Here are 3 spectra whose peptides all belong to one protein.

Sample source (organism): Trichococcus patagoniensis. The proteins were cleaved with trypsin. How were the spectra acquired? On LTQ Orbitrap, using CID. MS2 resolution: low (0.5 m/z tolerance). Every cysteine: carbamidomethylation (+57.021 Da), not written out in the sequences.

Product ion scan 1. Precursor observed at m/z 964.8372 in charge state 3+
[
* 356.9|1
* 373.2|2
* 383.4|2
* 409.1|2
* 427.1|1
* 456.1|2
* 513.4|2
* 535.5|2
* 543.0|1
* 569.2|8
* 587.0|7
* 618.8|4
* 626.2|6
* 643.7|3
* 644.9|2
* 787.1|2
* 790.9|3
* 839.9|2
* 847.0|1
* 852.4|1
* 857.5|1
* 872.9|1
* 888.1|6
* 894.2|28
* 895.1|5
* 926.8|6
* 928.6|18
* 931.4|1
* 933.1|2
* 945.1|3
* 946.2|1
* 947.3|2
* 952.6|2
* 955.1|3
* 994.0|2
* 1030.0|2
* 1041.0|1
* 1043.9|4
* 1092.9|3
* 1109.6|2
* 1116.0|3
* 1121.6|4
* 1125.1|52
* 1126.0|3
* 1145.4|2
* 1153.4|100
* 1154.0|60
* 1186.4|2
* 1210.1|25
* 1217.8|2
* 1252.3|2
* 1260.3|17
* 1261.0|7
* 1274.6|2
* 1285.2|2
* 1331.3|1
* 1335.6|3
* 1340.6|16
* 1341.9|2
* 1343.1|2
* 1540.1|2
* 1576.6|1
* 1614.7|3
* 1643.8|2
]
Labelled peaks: [(618.8, "y11^2"), (1335.6, "y12 +V"), (933.1, "y17^2"), (1125.1, "y21^2"), (1153.4, "y22^2 +G"), (1210.1, "y23^2 +I"), (1260.3, "y24^2 +T"), (1340.6, "y25^2 +C"), (894.2, "y25^3"), (456.1, "b4-H2O"), (569.2, "b5-H2O"), (626.2, "b6-H2O")]
Best match: IVCTIGPASESVETLVKLM[Oxidation]NAGM[Oxidation]NVAR (confident)

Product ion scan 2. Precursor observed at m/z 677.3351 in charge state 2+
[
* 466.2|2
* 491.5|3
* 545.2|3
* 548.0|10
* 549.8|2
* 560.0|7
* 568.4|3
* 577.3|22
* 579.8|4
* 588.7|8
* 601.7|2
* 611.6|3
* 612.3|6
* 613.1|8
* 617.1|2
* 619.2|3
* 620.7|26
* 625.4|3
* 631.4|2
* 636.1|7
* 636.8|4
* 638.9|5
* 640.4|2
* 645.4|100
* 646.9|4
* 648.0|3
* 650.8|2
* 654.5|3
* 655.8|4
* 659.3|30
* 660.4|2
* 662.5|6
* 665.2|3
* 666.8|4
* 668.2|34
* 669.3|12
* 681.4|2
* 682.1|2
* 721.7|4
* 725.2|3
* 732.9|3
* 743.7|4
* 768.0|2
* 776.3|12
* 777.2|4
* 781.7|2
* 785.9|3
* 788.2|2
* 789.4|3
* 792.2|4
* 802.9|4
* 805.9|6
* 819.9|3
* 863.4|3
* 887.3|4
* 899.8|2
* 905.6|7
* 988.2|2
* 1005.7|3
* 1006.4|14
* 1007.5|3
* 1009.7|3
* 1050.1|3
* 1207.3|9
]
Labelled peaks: [(548.0, "y5"), (776.3, "y7 +VE"), (1006.4, "y9 +TE"), (577.3, "y10^2 +M[Oxidation]"), (620.7, "y11^2 +S"), (1207.3, "b11"), (887.3, "y8-H2O"), (560.0, "b5-H2O"), (788.2, "b7-H2O"), (668.2, "precursor-H2O^2"), (777.2, "y7 iso1"), (1007.5, "y9 iso1")]
Best match: ISM[Oxidation]TEVEGTKDK (confident)

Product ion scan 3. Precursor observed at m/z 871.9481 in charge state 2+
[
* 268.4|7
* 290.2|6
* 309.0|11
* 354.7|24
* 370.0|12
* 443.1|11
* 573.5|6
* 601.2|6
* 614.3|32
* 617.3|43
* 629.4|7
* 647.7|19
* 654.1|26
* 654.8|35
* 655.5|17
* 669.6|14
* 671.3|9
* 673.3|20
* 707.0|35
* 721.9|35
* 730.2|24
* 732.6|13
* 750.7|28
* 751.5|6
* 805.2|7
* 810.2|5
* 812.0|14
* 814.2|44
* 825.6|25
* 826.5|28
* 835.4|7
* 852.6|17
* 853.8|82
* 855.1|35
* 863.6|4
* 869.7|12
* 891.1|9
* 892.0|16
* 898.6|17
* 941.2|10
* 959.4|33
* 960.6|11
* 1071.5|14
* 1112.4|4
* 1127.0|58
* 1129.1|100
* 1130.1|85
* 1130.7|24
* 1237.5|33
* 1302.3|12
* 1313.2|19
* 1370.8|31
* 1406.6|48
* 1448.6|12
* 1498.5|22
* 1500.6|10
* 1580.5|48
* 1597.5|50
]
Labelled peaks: [(617.3, "y5"), (730.2, "y6 +I"), (959.4, "y8 +DN"), (1500.6, "y13"), (614.3, "b5"), (671.3, "b6 +G"), (1370.8, "b12"), (826.5, "y7-H2O"), (1112.4, "y10-NH3"), (654.1, "b6-NH3"), (960.6, "y8 iso1")]
Best match: IENQEGLDNIDEILK (confident)

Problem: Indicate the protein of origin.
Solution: Pyruvate kinase (C8U37_10753, A0A2T5ILI6).

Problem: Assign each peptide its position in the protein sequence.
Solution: IVCTIGPASESVETLVKLMNAGMNVAR (6-32), ISMTEVEGTKDK (92-103), IENQEGLDNIDEILK (221-235).

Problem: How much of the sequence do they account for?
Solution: 54/585 residues (9%).